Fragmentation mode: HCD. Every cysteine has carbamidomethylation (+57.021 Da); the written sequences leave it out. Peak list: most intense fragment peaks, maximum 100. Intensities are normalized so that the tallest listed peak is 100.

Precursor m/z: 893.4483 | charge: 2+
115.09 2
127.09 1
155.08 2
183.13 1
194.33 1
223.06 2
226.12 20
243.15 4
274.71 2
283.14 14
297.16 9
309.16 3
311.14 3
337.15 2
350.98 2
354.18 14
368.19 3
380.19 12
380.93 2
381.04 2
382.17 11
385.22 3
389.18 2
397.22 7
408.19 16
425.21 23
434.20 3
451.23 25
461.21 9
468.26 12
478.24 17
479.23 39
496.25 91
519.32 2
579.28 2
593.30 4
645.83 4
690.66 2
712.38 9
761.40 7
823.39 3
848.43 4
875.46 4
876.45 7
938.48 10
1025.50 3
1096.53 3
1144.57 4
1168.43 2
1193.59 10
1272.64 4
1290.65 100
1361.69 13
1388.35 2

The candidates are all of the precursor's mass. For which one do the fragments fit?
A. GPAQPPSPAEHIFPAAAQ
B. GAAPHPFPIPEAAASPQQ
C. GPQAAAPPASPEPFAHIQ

Option C. Matched b and y ions per candidate: 4 for A, 2 for B and 18 for C.

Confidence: 99%
Fragment assignments: a2 at 127.09, b2 at 155.08, int(PQ) at 226.12, b3 at 283.14, int(PQA) at 297.16, b4-NH3 at 337.15, b4 at 354.18, int(PQAA) at 368.19, y3-NH3 at 380.19, y3 at 397.22, b5-NH3 at 408.19, b5 at 425.21, y4-NH3 at 451.23, y4 at 468.26, b6-H2O at 478.24, b6-NH3 at 479.23, b6 at 496.25, int(PPASPE) at 579.28, b7 at 593.30, y12^2+ at 645.83, y6 at 712.38, b9 at 761.40, b10 at 848.43, y8 at 938.48, y9 at 1025.50, y10 at 1096.53, y11 at 1193.59, y12-H2O at 1272.64, y12 at 1290.65, y13 at 1361.69